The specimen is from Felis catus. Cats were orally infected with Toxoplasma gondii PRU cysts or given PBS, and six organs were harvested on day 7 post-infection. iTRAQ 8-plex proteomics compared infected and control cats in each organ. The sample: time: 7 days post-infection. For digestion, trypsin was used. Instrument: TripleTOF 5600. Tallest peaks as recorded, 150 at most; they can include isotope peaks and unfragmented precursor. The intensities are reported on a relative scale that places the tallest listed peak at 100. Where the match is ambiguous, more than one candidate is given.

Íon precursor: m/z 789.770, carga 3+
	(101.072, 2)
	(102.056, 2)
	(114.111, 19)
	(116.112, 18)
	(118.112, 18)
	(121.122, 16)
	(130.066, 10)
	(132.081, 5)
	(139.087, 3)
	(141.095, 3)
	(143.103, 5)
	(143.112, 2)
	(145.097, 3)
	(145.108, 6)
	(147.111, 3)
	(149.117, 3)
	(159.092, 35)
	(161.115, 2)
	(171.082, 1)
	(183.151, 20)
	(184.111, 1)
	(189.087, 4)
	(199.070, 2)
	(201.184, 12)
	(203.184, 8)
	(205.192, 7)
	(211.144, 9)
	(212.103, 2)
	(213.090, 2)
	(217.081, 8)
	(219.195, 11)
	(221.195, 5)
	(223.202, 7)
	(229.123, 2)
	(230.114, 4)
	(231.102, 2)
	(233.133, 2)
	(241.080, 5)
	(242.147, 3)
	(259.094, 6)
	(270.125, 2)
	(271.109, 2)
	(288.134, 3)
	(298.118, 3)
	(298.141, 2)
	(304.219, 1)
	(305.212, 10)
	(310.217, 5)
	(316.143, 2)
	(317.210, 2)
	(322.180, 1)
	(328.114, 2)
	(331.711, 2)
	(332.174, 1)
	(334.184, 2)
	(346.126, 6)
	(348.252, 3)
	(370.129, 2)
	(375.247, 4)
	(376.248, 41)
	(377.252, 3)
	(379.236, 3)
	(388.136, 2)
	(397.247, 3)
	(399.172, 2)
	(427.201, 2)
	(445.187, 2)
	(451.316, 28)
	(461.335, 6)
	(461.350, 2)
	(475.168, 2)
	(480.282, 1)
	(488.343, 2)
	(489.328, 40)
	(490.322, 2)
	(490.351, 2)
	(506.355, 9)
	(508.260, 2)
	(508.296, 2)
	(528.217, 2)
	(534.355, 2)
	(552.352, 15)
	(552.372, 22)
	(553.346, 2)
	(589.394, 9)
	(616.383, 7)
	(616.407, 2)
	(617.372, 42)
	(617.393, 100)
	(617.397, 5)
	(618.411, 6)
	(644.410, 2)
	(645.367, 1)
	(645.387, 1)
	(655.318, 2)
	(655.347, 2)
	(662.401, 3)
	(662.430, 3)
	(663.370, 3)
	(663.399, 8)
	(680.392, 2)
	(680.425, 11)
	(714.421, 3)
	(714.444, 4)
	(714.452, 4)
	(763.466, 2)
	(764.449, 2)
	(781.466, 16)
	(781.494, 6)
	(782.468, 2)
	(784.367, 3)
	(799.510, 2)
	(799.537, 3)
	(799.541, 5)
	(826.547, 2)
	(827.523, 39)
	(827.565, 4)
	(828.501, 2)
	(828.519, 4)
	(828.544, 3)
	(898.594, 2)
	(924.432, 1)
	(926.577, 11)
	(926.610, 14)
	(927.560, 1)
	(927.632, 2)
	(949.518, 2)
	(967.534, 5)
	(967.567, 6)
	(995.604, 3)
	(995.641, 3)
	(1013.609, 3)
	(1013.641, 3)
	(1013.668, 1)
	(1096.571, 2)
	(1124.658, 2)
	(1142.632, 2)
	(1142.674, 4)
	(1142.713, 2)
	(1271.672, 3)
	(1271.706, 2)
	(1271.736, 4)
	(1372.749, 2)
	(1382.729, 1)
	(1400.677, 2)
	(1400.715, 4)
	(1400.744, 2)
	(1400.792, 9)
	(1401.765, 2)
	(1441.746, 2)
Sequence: [+304.2054]-ALQPIVSEEEWTQTK[+304.2054], probability 99%
Molecular formula: C92[13C]14H171N25[15N]2O33 | Explained intensity: 62% | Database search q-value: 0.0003 | Protein match: Choline/carnitine acyltransferase domain-containing protein (CRAT, A0ABI7XV32) | Residues: 53-67 | Taxon: Felis catus | Observed mass: 2366.288 Da | Residues the ladder does not order: none
Ion assignments: 451.316 y1; 552.372 y2; 680.425 y3; 781.466 y4; 967.567 y5; 1096.571 y6; 376.248 b1; 489.328 b2; 617.393 b3; 714.444 b4; 827.523 b5; 926.610 b6; 1013.641 b7; 1142.674 b8; 1271.706 b9; 1400.744 b10; 534.355 y2-H2O; 662.401 y3-H2O; 663.399 y3-NH3; 331.711 y3-H2O++; 763.466 y4-H2O; 764.449 y4-NH3; 995.604 b7-H2O; 1124.658 b8-H2O; 1382.729 b10-H2O; 348.252 a1; 461.335 a2; 589.394 a3; 799.537 a5; 183.151 internal-PI-CO; 189.087 internal-SE-CO; 199.070 internal-SE-H2O; 211.144 internal-PI; 212.103 internal-TQ-H2O; 217.081 internal-SE; 230.114 internal-TQ; 241.080 internal-EE-H2O; 259.094 internal-EE; 270.125 internal-WT-H2O; 288.134 internal-WT; 328.114 internal-SEE-H2O; 346.126 internal-SEE; 388.136 internal-EEE; 397.247 internal-PIVS; 475.168 internal-SEEE; 101.072 imm Q; 102.056 imm E; 159.092 imm W; 305.212 whole tag; 114.111 tag reporter; 116.112 tag reporter; 118.112 tag reporter; 121.122 tag reporter; 377.252 b1 iso1; 782.468 y4 iso1; 828.519 b5 iso1